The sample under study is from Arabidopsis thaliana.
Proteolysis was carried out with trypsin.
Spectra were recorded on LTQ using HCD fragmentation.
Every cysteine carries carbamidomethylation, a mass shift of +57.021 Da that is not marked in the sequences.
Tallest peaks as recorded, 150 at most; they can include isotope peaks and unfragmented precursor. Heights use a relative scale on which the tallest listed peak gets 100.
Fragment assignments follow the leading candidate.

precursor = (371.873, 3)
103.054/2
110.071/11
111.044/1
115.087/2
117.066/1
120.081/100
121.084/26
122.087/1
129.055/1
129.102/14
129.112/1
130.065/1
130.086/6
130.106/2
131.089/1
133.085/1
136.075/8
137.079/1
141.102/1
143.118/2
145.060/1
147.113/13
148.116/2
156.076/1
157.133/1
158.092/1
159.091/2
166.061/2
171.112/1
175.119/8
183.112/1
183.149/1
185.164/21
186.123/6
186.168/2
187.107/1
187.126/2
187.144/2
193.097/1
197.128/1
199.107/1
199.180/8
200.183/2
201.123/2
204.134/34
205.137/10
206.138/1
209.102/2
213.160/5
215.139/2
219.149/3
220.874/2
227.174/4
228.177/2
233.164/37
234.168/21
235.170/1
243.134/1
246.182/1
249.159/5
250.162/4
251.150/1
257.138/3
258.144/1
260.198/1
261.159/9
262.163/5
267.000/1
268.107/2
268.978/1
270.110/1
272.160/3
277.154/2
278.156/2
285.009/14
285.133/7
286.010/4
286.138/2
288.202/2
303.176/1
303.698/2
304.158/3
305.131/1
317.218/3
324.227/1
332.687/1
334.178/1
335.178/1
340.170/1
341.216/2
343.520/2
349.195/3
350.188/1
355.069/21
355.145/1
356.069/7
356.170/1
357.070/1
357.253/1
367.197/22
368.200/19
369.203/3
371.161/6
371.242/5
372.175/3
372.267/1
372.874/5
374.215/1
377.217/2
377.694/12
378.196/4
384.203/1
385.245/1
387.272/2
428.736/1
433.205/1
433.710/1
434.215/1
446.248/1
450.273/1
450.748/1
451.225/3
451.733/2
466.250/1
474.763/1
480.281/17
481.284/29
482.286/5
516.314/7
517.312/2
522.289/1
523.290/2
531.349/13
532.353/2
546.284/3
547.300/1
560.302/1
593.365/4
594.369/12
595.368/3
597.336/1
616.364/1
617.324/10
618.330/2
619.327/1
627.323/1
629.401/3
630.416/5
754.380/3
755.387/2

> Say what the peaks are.
y1 at 175.12 | y2 at 304.16 | y3 at 433.21 | y4 at 546.28 | y5 at 617.32 | y6 at 754.38 | y6++ at 377.69 | y7++ at 451.23 | y8+++ at 334.18 | b2 at 213.16 | y1-NH3 at 158.09 | a2 at 185.16 | int FHA at 356.17 | int LEE at 372.18 | int VFH at 384.20 | imm. H at 110.07 | imm. F at 120.08 | imm. R at 129.11 | imm. F isotope at 121.08 | imm. F 2nd isotope at 122.09 | a2 isotope at 186.17 | y6++ isotope at 378.20 | y5 isotope at 618.33 | y6 isotope at 755.39

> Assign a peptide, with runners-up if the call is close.
1. LVFHALEER - 99%